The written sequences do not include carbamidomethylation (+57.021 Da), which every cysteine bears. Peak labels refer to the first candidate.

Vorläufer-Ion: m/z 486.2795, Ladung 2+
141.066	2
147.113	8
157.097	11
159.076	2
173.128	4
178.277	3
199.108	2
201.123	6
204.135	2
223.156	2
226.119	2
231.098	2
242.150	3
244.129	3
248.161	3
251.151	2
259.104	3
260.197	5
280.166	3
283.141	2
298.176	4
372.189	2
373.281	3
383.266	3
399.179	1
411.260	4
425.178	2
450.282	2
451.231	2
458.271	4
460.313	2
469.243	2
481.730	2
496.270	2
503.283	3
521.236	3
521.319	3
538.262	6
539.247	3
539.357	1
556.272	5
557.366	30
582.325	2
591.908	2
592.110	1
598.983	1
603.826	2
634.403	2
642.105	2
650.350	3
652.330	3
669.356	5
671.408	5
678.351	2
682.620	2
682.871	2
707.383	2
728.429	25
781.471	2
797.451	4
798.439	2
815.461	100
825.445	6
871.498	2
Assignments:
mz,ion
147.113,y(1)
260.197,y(2)
373.281,y(3)
460.313,y(4)
557.366,y(5)
671.408,y(6)
728.429,y(7)
815.461,y(8)
157.097,b(1)
244.129,b(2)
825.445,b(8)
539.357,y(5)-H2O
797.451,y(8)-H2O
798.439,y(8)-NH3
226.119,b(2)-H2O
283.141,b(3)-H2O
173.128,int. SL-CO
201.123,int. SL
259.104,int. SGN
280.166,int. PSL-H2O
298.176,int. PSL
411.260,int. PSLI
Top candidate: (+43.01)-ISGNPSLIK (85%); alternatively none of these (15%)
Mods: carbamylation on the N-terminus; Calculated mass: 970.5447 Da; Precursor mass error: -0.3 ppm; Intensity explained: 70%; Cleavages seen: 8 of 8; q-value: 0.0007; Measured neutral mass: 970.544 Da; Order taken from the database: none

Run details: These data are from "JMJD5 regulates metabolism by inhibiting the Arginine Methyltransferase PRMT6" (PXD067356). Species listed for the study: Homo sapiens and Mus musculus. Proteolytic enzyme: trypsin. Instrument: Orbitrap Fusion Lumos (fragmentation by HCD).